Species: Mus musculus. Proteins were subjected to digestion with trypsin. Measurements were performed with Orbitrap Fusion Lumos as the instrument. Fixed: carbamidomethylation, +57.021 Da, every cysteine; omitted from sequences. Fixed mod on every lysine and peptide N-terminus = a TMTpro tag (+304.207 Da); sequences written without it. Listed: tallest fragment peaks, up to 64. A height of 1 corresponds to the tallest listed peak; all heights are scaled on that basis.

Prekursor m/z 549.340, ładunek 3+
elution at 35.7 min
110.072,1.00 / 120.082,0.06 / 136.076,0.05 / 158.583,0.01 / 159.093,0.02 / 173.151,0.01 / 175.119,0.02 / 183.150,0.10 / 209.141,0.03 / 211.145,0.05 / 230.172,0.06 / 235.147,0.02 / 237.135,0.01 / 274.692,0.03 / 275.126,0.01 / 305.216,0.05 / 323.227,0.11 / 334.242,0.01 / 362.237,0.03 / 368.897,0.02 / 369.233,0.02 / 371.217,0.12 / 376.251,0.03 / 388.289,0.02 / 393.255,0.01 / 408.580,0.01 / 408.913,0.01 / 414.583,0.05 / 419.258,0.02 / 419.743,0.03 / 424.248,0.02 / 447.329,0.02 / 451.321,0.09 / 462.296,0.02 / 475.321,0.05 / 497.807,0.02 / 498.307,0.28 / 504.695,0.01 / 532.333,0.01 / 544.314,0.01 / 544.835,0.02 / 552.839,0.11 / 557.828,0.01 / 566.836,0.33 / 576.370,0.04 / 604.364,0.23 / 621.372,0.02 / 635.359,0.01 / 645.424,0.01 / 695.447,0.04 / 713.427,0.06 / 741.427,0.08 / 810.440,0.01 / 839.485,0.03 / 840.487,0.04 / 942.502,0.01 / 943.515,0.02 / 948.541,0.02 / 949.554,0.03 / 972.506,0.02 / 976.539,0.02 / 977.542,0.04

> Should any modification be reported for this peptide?
None to report.

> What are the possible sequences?
GLEHPLFPK (confidence 0.99)

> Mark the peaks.
- 451.321: y1
- 274.692: y2(2+)
- 695.447: y3
- 362.237: b1
- 475.321: b2
- 604.364: b3
- 741.427: b4
- 371.217: b4(2+)
- 419.743: b5(2+)
- 334.242: a1
- 447.329: a2
- 576.370: a3
- 713.427: a4
- 183.150: int PL-CO
- 211.145: int PL
- 110.072: imm. H
- 120.082: imm. F
- 305.216: whole tag

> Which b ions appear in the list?
b1, b2, b3, b4 and b5.

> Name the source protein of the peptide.
SLIT-ROBO Rho GTPase-activating protein 2 (Srgap2, Q91Z67), residues 571 to 579.